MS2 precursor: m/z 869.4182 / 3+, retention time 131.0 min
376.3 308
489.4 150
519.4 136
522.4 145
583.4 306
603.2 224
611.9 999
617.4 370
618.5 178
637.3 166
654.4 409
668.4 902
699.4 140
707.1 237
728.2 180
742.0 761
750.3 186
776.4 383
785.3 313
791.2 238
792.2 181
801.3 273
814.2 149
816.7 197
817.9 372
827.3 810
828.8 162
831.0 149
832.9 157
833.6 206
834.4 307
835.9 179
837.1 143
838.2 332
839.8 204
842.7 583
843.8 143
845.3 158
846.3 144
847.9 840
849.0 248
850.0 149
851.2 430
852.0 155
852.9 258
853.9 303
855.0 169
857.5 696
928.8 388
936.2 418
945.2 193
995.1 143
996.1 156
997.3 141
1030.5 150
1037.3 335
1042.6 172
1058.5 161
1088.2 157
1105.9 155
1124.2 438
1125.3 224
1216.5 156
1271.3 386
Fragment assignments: y8 at 936.2, y10 at 1124.2, y11 at 1271.3, b7^2+ at 583.4, b8^2+ at 611.9, b9^2+ at 668.4, b10^2+ at 742.0, b12^2+ at 835.9, b14^2+ at 928.8, b19^2+ at 1216.5, y18-18^2+ at 1058.5, y6 or y19^3+ at 750.3, y14^2+ or b11^2+ at 785.3, y9 or b6 at 1037.3, y10 M+1 at 1125.3
Candidates:
- (+229.16)-QDHTYYQGLFSTADLDSM(+15.99)LR | 99%
Calculated monoisotopic mass: 2605.2322 Da
Explained intensity: 33%
Precursor neutral mass: 2605.233 Da

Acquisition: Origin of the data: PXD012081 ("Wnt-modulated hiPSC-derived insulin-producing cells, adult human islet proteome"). Sample from Homo sapiens. Sample conditions: run type: fraction series; material: hiPSC-derived pancreatic endocrine cells and adult pancreatic islets (mixed in TMT pool); extract: basic pH reversed-phase peptide fraction. Proteins were subjected to digestion with trypsin. Spectra were recorded on Orbitrap Fusion using CID fragmentation. Fragment m/z values are accurate only to about 0.5.